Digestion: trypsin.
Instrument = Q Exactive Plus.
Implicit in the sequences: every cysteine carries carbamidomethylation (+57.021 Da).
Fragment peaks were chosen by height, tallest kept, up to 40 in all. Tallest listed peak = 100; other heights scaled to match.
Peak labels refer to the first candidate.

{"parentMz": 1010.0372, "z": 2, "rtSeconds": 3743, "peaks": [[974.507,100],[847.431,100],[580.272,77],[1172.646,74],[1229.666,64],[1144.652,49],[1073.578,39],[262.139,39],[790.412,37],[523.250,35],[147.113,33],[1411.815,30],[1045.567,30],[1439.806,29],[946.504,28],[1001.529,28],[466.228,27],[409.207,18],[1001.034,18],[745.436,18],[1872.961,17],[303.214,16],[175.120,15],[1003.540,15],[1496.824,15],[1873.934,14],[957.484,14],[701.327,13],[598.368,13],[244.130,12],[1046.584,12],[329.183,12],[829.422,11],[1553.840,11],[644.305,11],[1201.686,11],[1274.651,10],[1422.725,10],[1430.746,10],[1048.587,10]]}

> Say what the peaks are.
974.507: b9, 847.431: y9, 580.272: y6, 1172.646: b11, 1229.666: b12, 1144.652: a11, 1073.578: b10, 262.139: y2, 790.412: y8, 523.250: y5, 147.113: y1, 1411.815: a14, 1045.567: y11, 1439.806: b14, 946.504: y10, 1001.529: prec-NH3++, 466.228: y4, 409.207: y3, 1001.034: prec-H2O++, 745.436: b6, 1872.961: b19, 1496.824: b15, 957.484: b9-NH3, 598.368: b5, 244.130: y2-H2O, 329.183: LTN internal, 829.422: y9-H2O, 1553.840: b16, 1274.651: y14

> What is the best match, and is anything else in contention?
1. RLTNIFGGDVVGPLGGGFDK [99%]

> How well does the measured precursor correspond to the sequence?
+0.7 ppm, based on a calculated m/z of 1010.0365.

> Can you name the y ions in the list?
y1, y2, y3, y4, y5, y6, y8, y9, y10, y11 and y14.

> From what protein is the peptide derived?
Phosphoribulokinase (Prk, B5Y5F0), residues 65 to 84.